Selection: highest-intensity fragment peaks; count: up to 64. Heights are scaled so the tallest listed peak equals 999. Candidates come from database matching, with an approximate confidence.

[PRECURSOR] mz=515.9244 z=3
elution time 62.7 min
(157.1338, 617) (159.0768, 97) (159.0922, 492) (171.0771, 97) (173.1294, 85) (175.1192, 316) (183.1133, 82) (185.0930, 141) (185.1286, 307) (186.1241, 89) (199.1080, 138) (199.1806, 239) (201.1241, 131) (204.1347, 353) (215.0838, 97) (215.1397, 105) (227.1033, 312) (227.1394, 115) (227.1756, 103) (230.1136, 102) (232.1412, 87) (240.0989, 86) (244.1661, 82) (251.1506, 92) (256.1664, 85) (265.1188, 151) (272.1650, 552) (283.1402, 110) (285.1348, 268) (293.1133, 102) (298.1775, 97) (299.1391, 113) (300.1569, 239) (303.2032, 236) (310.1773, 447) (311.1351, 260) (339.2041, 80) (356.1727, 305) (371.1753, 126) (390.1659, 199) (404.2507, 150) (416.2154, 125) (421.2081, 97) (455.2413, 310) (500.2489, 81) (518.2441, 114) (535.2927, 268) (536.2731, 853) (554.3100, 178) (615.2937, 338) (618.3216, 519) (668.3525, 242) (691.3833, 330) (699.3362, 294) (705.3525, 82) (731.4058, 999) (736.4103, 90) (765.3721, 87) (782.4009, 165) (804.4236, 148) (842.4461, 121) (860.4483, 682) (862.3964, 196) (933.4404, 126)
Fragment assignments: y2 310.18 | y4 536.27 | y5 699.34 | y6 862.40 | y7 933.44 | b2 185.13 | b3 256.17 | y3-H2O 421.21 | b4-H2O 339.20 | a2 157.13 | internal YPE 390.17
Possible identities:
1. ALATQQAYYPEYK	99%
Mods: none
Chemical formula: C72H104N16O22
Theoretical neutral mass: 1544.7511 Da
Matched intensity: 23%
Further peaks fit a co-eluting peptide: FHAVVNNAGVMTVGK/3 at m/z 515.27, with y2 204.13 | b2 285.13 | y3 303.20 | b3 356.17 | y4 404.25 | b4 455.24 | y5 535.29 | b5 554.31 | b6 668.35 | y7 691.38 | b7 782.40

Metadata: The sample was taken from Bombyx mori. Recorded for this sample: material: whole animal; time: egg, freshly laid (white); stage: egg. Enzyme used for proteolysis: trypsin. MS2 spectra: HCD, acquired on Orbitrap Exploris 480.